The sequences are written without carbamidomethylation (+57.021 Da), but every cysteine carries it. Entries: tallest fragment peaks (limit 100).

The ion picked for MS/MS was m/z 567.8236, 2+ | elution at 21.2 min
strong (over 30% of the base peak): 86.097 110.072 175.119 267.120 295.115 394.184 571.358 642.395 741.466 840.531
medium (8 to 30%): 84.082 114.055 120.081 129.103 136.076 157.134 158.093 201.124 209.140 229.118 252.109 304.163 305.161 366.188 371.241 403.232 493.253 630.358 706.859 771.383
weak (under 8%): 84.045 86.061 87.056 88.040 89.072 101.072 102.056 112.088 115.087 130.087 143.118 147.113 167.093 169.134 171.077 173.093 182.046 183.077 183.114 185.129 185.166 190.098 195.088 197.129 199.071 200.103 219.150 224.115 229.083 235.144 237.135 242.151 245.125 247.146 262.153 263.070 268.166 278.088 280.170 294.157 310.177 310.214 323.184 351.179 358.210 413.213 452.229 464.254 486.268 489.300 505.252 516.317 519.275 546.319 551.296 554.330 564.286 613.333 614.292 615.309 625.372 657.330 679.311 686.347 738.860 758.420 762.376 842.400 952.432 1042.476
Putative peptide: [Carbamyl]-GGHVVAPVLSR
Confidence: 0.99
Other contenders: none in contention
Mods: carbamylation on the N-terminus
Molecular formula: C49H83N17O14
Monoisotopic mass: 1133.6305 Da
Error: +1.9 ppm
Intensity explained: 61%
Taxon: Homo sapiens
Fragment assignments: 86.097 [Imm-L/I]; 110.072 [Imm-H]; 112.088 [Imm-R-NH3]; 158.093 [y1-NH3]; 167.093 [int(GH-CO)]; 169.134 [int(PV-CO)]; 175.119 [y1]; 183.114 [int(LS-H2O)]; 195.088 [int(GH)]; 197.129 [int(PV)]; 201.124 [int(LS)]; 209.140 [int(HV-CO)]; 237.135 [int(HV)]; 245.125 [y2-NH3]; 262.153 [y2]; 267.120 [a3]; 268.166 [int(VAP)]; 294.157 [int(GHV)]; 295.115 [b3]; 310.214 [int(PVL)]; 358.210 [y3-NH3]; 366.188 [a4]; 394.184 [b4]; 489.300 [y9^2+]; 493.253 [b5]; 554.330 [y5-NH3]; 564.286 [b6]; 571.358 [y5]; 625.372 [y6-NH3]; 642.395 [y6]; 741.466 [y7]; 840.531 [y8]

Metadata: The sample material stems from Homo sapiens. Sample conditions: material: lung tissue; clinical group: lung squamous cell carcinoma tumor; method: label-free LC-MS/MS, Q Exactive, basic reversed-phase fractionation; fraction: bRPLC fraction 03. The peptides result from digestion with trypsin. MS/MS fragmentation: HCD.